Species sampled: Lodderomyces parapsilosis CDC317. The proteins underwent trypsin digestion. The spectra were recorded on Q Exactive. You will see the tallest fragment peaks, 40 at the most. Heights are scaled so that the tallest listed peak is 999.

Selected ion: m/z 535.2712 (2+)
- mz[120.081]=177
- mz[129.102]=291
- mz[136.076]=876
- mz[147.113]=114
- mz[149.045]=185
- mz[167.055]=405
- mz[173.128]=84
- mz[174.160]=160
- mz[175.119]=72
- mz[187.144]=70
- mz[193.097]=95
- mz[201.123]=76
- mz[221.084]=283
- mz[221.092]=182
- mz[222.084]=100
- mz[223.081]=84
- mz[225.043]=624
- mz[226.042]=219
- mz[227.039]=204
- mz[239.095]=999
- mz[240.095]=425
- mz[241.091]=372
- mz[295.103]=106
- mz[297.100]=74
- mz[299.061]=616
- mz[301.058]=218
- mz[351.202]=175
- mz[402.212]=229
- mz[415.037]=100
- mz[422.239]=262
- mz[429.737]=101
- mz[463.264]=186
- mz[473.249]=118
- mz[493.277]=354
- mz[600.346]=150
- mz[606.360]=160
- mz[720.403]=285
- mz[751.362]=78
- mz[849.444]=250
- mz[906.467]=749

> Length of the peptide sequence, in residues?
The peptide has 10 residues.

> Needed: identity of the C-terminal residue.
Lysine, symbol K.

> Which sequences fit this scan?
#1 YGENLAAGFK (99%)

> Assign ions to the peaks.
120.081 -> imm. F | 129.102 -> y1-H2O | 136.076 -> imm. Y | 147.113 -> y1 | 193.097 -> a2 | 221.092 -> b2 | 351.202 -> y3 | 422.239 -> y4 | 493.277 -> y5 | 606.360 -> y6 | 720.403 -> y7 | 849.444 -> y8 | 906.467 -> y9

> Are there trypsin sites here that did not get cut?
It has none.

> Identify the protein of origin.
SCP domain-containing protein (A0AAJ8VZ86, Candida parapsilosis), residues 191 to 200.

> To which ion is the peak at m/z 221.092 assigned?
m/z 221.092, ion b2, the first 2 residues (YG), charge 1+.

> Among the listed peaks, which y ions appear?
y1, y3, y4, y5, y6, y7, y8 and y9.